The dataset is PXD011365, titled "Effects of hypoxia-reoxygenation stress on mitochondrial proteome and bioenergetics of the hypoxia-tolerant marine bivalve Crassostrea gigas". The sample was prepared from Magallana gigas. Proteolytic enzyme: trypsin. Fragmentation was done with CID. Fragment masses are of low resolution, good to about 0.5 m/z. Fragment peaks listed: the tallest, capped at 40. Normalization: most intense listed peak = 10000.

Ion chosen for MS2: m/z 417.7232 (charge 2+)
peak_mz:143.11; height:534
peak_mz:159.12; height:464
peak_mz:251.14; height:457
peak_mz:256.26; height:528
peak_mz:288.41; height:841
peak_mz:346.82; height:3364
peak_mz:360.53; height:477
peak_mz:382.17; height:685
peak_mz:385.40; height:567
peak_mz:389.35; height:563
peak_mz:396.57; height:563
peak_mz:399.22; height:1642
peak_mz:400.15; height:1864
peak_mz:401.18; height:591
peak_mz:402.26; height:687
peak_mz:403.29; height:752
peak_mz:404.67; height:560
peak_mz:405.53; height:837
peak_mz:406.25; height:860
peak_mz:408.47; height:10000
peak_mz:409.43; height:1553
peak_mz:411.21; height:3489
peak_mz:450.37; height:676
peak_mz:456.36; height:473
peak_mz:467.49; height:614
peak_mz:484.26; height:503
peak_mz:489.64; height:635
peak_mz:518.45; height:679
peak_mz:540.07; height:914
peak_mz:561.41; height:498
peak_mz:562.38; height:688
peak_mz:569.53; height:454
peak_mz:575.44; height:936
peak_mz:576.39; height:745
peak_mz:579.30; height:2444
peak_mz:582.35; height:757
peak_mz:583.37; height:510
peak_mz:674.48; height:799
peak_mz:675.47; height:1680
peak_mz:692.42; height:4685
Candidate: AAIEAMTK 99%
PTMs: none; Molecular formula: C35H63N9O12S; Mass error: +0.2 ppm; Matched intensity: 53%; Cleavages seen: 4 of 7; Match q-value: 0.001; Protein match: Peroxisomal 2,4-dienoyl-CoA reductase [(3E)-enoyl-CoA-producing] (A0A8W8KJ19); Protein positions: 176-183
Labelled peaks: 408.47 -> precursor-H2O^2, 692.42 -> y6, 346.82 -> y6^2, 579.30 -> y5, 675.47 -> y6-NH3, 674.48 -> y6-H2O, 562.38 -> y5-NH3, 450.37 -> y4, 385.40 -> b4, 143.11 -> b2, 256.26 -> b3, 561.41 -> y5-H2O, 456.36 -> b5